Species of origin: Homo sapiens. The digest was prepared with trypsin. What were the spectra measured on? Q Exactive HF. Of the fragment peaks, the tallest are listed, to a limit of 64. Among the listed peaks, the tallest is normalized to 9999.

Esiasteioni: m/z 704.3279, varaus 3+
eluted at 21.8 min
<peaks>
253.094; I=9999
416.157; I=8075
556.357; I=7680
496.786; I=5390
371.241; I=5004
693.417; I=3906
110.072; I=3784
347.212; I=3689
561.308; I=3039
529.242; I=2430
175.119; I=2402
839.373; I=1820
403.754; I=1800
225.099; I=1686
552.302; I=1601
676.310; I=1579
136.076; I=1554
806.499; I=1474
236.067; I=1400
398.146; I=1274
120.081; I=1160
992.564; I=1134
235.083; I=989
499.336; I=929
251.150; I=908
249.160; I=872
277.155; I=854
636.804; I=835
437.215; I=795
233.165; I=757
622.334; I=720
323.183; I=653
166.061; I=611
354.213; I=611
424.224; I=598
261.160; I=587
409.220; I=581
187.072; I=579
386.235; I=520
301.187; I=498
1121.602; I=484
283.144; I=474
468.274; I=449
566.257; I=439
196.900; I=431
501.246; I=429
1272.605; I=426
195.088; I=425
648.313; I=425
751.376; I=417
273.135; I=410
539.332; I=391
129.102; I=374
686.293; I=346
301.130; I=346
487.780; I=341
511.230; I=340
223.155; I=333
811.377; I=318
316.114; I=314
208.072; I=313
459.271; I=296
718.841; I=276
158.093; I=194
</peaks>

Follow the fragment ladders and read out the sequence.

The precursor at m/z 704.3279, charge 3+, has a neutral mass of 2109.962 Da.

y series, read from the C-terminus, starting from water plus a proton (19.018):
y1 175.119: +156.101 = R
y3 371.241: +196.122 = perhaps P + V (order unknown)
y4 499.336: +128.095 = K
y5 556.357: +57.021 = G
y6 693.417: +137.060 = H
y7 806.499: +113.082 = L/I
y? 992.564: +186.065 = perhaps W, or A + D, or E + G (order unknown)
y? 1121.602: +129.038 = E
y? 1272.605: +151.003 = C(+47.98)
Remainder from the last y ion to MH+: 838.36 = residues not identified by this step

Series: b; read from: N-terminus; start: a proton (1.007):
b2 253.094: +252.087 = perhaps D + H (order unknown)
b3 416.157: +163.063 = Y
b4 529.242: +113.085 = L/I
b5 676.310: +147.068 = F
b6 839.373: +163.063 = Y

Reading, N- to C-terminus: <gap 252.087>YLFYC[+47.9847]E<gap 186.065>LHGK<gap 196.122>R (unresolved stretches are given as masses). Mass does not tell L from I, so L stands for either.

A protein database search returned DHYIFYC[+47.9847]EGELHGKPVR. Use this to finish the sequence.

The gap of 252.087 is DH, calculated 252.086.
The gap of 186.065 is GE, calculated 186.064.
The gap of 196.122 is PV, calculated 196.121.
The peptide's calculated mass is 2109.958 Da.

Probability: 90%
Explained peaks:
110.072 → imm. H
120.081 → imm. F
136.076 → imm. Y
158.093 → y1-NH3
175.119 → y1
187.072 → internal EG
195.088 → internal HG
223.155 → internal LH-CO
225.099 → a2
233.165 → internal IF-CO
235.083 → b2-H2O
249.160 → internal YI-CO
251.150 → internal LH
253.094 → b2
261.160 → internal IF
273.135 → internal HY-CO
277.155 → internal YI
301.130 → internal HY
316.114 → internal EGE
323.183 → internal HGK
347.212 → y6++
354.213 → y3-NH3
371.241 → y3
398.146 → b3-H2O
403.754 → y7++
416.157 → b3
424.224 → internal YIF
437.215 → internal GELH
459.271 → y8-H2O++
468.274 → y8++
487.780 → y9-H2O++
496.786 → y9++
499.336 → y4
501.246 → a4
511.230 → b4-H2O
529.242 → b4
539.332 → y5-NH3
552.302 → y10-H2O++
556.357 → y5
561.308 → y10++
636.804 → y11++
648.313 → a5
676.310 → b5
693.417 → y6
806.499 → y7
811.377 → a6
839.373 → b6
992.564 → y9
1121.602 → y10
1272.605 → y11